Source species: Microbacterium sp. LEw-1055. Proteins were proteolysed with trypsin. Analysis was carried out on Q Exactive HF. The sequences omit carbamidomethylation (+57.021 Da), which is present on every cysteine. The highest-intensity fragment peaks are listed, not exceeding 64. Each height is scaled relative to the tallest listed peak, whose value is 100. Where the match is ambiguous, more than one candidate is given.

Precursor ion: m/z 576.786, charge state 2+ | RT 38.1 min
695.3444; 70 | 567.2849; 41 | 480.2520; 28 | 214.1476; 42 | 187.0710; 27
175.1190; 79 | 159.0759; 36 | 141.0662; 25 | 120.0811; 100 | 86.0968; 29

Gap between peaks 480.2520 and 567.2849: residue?
Taking the difference yields 87.0329, in agreement with serine (S), residue mass 87.0320.

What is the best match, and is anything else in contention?
ADGTIQSGTFR (prob. 99%)

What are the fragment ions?
immonium L/I	86.0968
immonium F	120.0811
a2	159.0759
y1	175.1190
b2	187.0710
y4	480.2520
y5	567.2849
y6	695.3444

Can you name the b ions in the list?
b2.

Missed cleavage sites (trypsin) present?
Zero missed sites.

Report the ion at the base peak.
It is immonium F at m/z 120.0811: the immonium ion of phenylalanine.

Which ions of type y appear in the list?
y1, y4, y5 and y6.